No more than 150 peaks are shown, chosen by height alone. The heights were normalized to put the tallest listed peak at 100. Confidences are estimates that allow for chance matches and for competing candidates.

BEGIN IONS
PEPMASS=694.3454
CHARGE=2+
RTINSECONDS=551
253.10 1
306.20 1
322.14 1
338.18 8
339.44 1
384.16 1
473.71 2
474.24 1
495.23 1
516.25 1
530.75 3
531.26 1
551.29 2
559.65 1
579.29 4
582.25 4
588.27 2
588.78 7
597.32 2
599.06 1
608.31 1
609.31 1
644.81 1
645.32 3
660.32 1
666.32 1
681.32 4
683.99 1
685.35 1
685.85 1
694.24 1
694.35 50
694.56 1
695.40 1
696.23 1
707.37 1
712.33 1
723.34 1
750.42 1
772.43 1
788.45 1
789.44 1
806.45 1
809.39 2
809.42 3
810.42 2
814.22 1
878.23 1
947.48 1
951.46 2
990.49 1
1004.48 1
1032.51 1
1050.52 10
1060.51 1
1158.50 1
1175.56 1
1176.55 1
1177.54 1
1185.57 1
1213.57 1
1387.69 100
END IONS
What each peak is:
y2 +YR	338.18
y4 +ED	582.25
y5 +V	681.32
y6 +K	809.42
y9 +GGH	1060.51
y9(2+)	530.75
y10 +D	1175.56
y10(2+)	588.27
y11(2+) +L	644.81
b6	579.29
b7 +K	707.37
b8 +V	806.45
b10 +ED	1050.52
b11 +Y	1213.57
y10-17	1158.50
b8-18	788.45
b8-17	789.44
b10-18	1032.51
a6	551.29
precursor-18(2+)	685.35
precursor(2+)	694.35
precursor	1387.69
y9(2+) iso1	531.26
precursor-18(2+) iso1	685.85
y6 iso1	810.42
y10 iso1	1176.55
Candidate: VLDGGHKVEDYR - very high
Theoretical neutral mass: 1386.6892 Da
Intensity explained: 83%
Bonds covered: 8 of 11

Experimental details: Source species: Nicotiana benthamiana. Experimental condition: material: leaf; treatment: TurboID-EYFP-p14 (bait); extract: streptavidin enrichment of biotinylated proteins; dose: 200 µM biotin; time: 40 h post-infiltration plus 6 h biotin; method: timsTOF Pro 2, DDA. Digestion was done with trypsin.